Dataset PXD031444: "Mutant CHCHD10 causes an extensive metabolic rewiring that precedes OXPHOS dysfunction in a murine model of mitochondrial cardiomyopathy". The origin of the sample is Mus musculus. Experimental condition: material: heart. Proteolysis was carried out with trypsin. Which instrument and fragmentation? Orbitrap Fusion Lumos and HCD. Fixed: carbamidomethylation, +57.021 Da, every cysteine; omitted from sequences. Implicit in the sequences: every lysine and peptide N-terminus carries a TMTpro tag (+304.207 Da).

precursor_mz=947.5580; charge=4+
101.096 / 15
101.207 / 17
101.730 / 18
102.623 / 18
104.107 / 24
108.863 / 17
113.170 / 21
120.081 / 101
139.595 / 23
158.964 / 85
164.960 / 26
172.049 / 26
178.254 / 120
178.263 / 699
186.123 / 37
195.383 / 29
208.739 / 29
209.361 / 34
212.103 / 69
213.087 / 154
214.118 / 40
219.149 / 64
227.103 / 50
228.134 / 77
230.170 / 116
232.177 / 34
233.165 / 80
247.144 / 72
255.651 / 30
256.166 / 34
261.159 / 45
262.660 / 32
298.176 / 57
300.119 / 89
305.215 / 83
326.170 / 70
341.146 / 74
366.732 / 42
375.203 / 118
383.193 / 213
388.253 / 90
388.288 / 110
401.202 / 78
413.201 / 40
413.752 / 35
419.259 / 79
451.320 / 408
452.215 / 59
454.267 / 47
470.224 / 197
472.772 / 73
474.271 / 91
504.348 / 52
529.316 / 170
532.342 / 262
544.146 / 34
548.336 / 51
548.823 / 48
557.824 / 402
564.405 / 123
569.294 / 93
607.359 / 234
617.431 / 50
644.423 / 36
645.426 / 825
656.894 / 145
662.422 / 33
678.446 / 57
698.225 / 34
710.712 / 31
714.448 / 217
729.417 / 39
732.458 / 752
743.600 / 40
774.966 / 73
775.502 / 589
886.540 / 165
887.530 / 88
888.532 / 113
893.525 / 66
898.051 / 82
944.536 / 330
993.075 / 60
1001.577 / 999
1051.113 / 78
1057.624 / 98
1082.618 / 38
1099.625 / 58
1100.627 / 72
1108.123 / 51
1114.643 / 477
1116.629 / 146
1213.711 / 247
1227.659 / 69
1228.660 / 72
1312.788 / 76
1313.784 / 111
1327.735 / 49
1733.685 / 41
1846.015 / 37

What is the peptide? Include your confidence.
NLISPDLGVVFLNVPENLKDPEPNIK [probable, 90%]

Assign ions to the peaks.
451.320 y1 | 564.405 y2 | 678.446 y3 | 775.502 y4 | 388.253 y4++ | 1116.629 y7 | 774.966 y8++ | 888.532 y10++ | 1051.113 y13++ | 1108.123 y14++ | 419.259 b1 | 532.342 b2 | 645.426 b3 | 732.458 b4 | 944.536 b6 | 1057.624 b7 | 1114.643 b8 | 1213.711 b9 | 1312.788 b10 | 886.540 y5-H2O | 1099.625 y14-NH3++ | 714.448 b4-H2O | 504.348 a2 | 617.431 a3 | 186.123 int. NV-CO | 212.103 int. PN | 213.087 int. PD | 214.118 int. NV | 219.149 int. VF-CO | 227.103 int. PE | 228.134 int. LN | 233.165 int. FL-CO | 247.144 int. VF | 256.166 int. GVV | 261.159 int. FL | 298.176 int. ISP | 300.119 int. SPD | 326.170 int. PDL | 341.146 int. PEN | 375.203 int. FLN | 383.193 int. PDLG | 413.201 int. ISPD | 474.271 int. VFLN | 548.336 int. KD | 120.081 imm(F) | 305.215 intact tag | 1313.784 b10 13C